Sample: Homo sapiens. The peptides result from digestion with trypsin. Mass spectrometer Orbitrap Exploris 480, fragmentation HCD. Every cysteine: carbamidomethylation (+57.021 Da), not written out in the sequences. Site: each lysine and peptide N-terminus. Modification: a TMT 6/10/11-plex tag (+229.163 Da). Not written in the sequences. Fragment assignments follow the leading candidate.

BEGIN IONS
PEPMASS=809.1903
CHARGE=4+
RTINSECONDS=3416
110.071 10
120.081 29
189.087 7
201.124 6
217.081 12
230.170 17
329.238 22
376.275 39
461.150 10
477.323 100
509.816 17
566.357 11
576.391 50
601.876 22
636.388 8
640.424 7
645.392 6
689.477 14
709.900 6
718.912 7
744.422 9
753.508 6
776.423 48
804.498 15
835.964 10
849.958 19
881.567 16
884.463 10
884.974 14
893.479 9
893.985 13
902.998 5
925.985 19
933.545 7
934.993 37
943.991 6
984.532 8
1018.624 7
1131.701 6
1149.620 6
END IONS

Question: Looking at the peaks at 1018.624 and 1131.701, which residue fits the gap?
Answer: The gap amounts to 113.077; the matching residue is leucine or isoleucine (L/I) at residue mass 113.084.

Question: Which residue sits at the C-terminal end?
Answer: It is lysine (K).

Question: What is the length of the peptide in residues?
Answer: The peptide has 25 residues.

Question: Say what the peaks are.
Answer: y_2+ = 477.32 | y_3+ = 576.39 | b_12++ = 776.42 | y_1+ = 376.28 | b_15-H2O++ = 934.99 | Imm-F = 120.08 | b_9++ = 601.88 | b_1+ = 329.24 | b_13++ = 849.96 | cleaved tag = 230.17 | b_7++ = 509.82 | b_6+ = 881.57 | y_5+ = 804.50 | y_4+ = 689.48 | b_14++ isotope = 893.99 | int(SE) = 217.08 | b_8++ = 566.36 | int(SEED) = 461.15 | b_14-H2O++ = 884.46 | Imm-H = 110.07 | b_14++ = 893.48 | b_16-H2O++ = 984.53 | b_10-H2O++ = 636.39 | int(ST) = 189.09 | b_7+ = 1018.62 | y_6+ = 933.55 | b_11++ = 718.91 | b_4+ = 640.42 | b_8+ = 1131.70 | b_11-H2O++ = 709.90 | b_15++ = 943.99 | int(TV) = 201.12 | y_8+ = 1149.62 | b_5+ = 753.51 | b_10++ = 645.39

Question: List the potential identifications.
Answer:
  VPTLLQHLASM(+15.99)DFSTVVSEEDLVTK: 99%

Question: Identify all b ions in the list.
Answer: b1, b4, b5, b6, b7, b8, b9, b10, b11, b12, b13, b14 and b15.

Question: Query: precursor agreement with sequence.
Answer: m/z calculated: 809.1899. Resulting error: +0.4 ppm.